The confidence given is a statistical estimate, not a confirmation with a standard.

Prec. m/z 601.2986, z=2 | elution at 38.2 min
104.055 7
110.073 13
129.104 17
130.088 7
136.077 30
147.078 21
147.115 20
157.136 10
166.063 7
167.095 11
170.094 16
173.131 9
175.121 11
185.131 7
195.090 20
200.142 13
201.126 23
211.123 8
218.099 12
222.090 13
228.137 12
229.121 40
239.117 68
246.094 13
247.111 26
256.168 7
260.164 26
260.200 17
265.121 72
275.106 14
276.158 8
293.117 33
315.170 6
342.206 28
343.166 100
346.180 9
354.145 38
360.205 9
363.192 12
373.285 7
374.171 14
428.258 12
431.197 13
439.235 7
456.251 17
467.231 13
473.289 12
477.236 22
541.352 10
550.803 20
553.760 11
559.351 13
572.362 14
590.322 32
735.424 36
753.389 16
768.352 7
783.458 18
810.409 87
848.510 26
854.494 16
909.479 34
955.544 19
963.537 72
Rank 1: EYVGYLNSEK
Est. probability: 99%
Not ruled out: none in contention
Molecular formula: C54H80N12O19
Share of listed intensity explained: 31%
Bonds covered: 8 of 9
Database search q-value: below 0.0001
Fragment matches: 129.10 is y1-H2O, 130.09 is y1-NH3, 136.08 is imm(Y), 147.12 is y1, 265.12 is a2, 275.11 is b2-H2O, 276.16 is y2, 293.12 is b2, 315.17 is internal LNS, 363.19 is y3, 431.20 is b4-H2O, 477.24 is y4, 590.32 is y5, 753.39 is y6, 810.41 is y7, 909.48 is y8
Likely interfering peptide: THDIYVIGGAR, charge 2, m/z 601.33; its peaks: 175.12 is y1, 239.12 is b2, 354.15 is b3, 360.21 is y4, 467.23 is b4, 473.29 is y5, 572.36 is y6, 735.42 is y7, 848.51 is y8, 963.54 is y9

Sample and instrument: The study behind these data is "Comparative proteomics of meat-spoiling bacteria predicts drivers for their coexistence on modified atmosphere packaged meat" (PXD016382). Experimental condition: material: bacterial cells; medium: meat simulation medium; time: exponential growth phase. Digestion protease: trypsin. Spectra were recorded on Q Exactive HF-X using HCD fragmentation.